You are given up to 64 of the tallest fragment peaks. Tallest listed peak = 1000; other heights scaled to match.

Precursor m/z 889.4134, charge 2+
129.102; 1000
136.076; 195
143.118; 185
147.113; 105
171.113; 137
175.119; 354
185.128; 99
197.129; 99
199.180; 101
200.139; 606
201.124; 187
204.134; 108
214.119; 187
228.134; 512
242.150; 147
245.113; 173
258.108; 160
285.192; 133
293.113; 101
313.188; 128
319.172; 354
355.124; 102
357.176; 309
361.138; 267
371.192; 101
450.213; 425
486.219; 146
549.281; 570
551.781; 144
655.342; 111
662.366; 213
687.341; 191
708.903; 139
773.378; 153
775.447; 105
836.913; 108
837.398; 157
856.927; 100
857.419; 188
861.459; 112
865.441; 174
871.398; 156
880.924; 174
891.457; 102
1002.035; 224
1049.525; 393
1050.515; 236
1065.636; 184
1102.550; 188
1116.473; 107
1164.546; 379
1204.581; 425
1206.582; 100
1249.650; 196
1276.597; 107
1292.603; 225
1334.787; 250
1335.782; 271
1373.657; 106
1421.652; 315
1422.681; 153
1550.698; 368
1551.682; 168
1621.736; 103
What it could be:
1. [Carbamidomethyl]-VAEEQNC[Carbamidomethyl]DLIVMGSR [80%]
Measured neutral mass: 1776.812 Da
Annotated peaks: a(1)+ = 129.102, a(2)+ = 200.139, y(5)+ = 549.281, b(2)+ = 228.134, y(4)+ = 450.213, y(10)+ = 1164.546, y(13)+ = 1550.698, y(3)+ = 319.172, y(1)+ = 175.119, y(12)+ = 1421.652, b(3)+ = 357.176, y(9)+ = 1050.515, y(11)+ = 1292.603, y(6)+ = 662.366, EQ internal = 258.108, b(4)+ = 486.219, b(9)+ = 1116.473, y(7)+ = 775.447, y(14)+ = 1621.736

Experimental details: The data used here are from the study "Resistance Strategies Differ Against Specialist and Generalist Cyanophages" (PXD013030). Recorded for this sample: organism: Synechococcus; treatment: cyanophage infection. The proteins were cleaved with trypsin. How were the spectra acquired? On Q Exactive, using HCD.